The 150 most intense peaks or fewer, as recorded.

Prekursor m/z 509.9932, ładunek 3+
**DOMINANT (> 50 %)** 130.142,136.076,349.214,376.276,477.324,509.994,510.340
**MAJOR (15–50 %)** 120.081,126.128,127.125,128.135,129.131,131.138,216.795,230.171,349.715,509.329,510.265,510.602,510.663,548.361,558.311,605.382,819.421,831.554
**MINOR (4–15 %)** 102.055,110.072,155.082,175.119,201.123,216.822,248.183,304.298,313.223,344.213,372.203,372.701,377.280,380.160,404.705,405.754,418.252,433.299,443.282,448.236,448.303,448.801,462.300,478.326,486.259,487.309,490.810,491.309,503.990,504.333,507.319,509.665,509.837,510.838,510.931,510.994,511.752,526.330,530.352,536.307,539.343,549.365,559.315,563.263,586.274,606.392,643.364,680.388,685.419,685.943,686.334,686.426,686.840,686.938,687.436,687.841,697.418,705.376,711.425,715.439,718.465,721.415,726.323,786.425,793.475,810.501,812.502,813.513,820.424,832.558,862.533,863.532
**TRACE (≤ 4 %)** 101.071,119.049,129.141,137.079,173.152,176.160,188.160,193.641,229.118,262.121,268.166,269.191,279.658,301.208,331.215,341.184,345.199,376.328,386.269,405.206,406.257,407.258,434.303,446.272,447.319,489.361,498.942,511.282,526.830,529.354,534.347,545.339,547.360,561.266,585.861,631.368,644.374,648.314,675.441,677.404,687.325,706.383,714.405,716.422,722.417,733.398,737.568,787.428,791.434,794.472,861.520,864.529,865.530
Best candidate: [+229.1629]-RPVDLLGATK[+229.1629]
Assignment confidence: 99%
Modifications: a TMT 6/10/11-plex tag on the N-terminus and a TMT 6/10/11-plex tag on K10 | Theoretical neutral mass: 1526.9550 Da | Intensity explained: 49% | Bond coverage: 7 of 9 | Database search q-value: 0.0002 | Order taken from the database: P2-D4
Fragment annotation: reporter ion 126.128 | reporter ion 127.125 | reporter ion 128.135 | reporter ion 129.131 | reporter ion 129.141 | reporter ion 130.142 | reporter ion 131.138 | b1^2 193.641 | tag ion 230.171 | b4^2 349.214 | b4^2 13C 349.715 | y1 376.276 | y1 13C 377.280 | b1 386.269 | b5^2 405.754 | b5^2 13C 406.257 | b6^2 462.300 | y2 477.324 | y2 13C 478.326 | b7^2 490.810 | b7^2 13C 491.309 | prec-H2O^3 503.990 | prec^3 509.994 | b8^2 526.330 | b8^2 13C 526.830 | y3-H2O 530.352 | y3 548.361 | y3 13C 549.365 | y4 605.382 | b4-NH3 680.388 | b4 697.418 | y5 718.465 | b5-NH3 793.475 | b5-NH3 13C 794.472 | b5 810.501 | y6 831.554 | y6 13C 832.558
Further peaks fit a co-eluting peptide: [+229.1629]-NVDFNYATK[+229.1629] [z=3] - b2 443.282 | b3 558.311 | b4 705.376 | y4 711.425 | b5 819.421

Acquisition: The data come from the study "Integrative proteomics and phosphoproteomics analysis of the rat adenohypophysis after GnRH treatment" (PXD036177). The material is from Rattus norvegicus. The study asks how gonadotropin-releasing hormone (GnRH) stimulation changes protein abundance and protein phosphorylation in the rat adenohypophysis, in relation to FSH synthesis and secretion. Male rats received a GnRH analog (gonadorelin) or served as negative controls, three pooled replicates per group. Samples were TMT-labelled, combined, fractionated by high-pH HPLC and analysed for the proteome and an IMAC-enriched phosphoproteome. Recorded for this sample: material: adenohypophysis; multiplexed conditions: negative control and GnRH (gonadorelin) treated. Enzymatic digestion was performed using trypsin. For these measurements the instrument was Q Exactive HF and fragmentation was done by HCD.